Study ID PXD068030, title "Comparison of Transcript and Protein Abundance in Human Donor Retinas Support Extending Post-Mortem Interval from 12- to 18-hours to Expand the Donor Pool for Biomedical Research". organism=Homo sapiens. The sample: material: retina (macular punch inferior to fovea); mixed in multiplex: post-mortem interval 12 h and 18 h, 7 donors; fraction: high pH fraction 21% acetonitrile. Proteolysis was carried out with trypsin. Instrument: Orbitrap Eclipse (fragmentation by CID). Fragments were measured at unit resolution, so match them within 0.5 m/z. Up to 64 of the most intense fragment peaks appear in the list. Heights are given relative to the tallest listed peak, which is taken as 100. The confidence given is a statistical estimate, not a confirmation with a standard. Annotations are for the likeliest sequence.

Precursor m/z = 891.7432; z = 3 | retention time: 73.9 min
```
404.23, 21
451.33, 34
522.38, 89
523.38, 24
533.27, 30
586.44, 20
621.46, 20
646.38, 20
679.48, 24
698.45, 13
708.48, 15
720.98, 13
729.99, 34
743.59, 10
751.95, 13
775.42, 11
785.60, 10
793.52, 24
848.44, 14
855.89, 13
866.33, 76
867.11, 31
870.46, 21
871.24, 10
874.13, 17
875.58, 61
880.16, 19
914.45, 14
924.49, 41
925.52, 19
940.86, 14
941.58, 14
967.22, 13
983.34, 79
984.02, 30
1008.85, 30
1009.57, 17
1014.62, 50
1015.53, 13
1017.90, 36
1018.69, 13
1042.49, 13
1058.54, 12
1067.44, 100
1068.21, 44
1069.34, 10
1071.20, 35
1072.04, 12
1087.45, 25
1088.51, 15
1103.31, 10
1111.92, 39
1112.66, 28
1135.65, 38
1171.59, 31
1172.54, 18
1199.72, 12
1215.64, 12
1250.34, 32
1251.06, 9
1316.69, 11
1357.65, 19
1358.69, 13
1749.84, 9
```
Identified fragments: 404.23 (y3+), 533.27 (y4+), 646.38 (y5+), 793.52 (y6+), 924.49 (y7+), 1087.45 (y8+), 1215.64 (y9+), 1316.69 (y10+), 751.95 (y11++), 698.45 (b3+), 914.45 (b5+), 1042.49 (b6+), 1171.59 (b7+), 586.44 (b7++), 1357.65 (b8+), 679.48 (b8++), 729.99 (b9++), 1749.84 (b11+), 875.58 (b11++), 940.86 (b12++), 1014.62 (b13++), 1071.20 (b14++), 1135.65 (b15++), 1199.72 (b16++), 1250.34 (b17++), 775.42 (y6-H2O+), 720.98 (b9-H2O++), 925.52 (y7+ 13C), 1088.51 (y8+ 13C), 1172.54 (b7+ 13C), 1358.69 (b8+ 13C)
Peptide call: (tmtpro)-TYESEQEWTQYMM(ox)LEQTR (0.98)
Formula: C109[13C]7H174N26[15N]2O40S2
Precursor mass error: +0.7 ppm
Bonds covered: 14 of 17
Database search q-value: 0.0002
Source protein: Rod cGMP-specific 3',5'-cyclic phosphodiesterase subunit alpha (PDE6A, P16499)
Location: 690-707
Organism: Homo sapiens
Residues the ladder does not order: T1-E3, S4-E5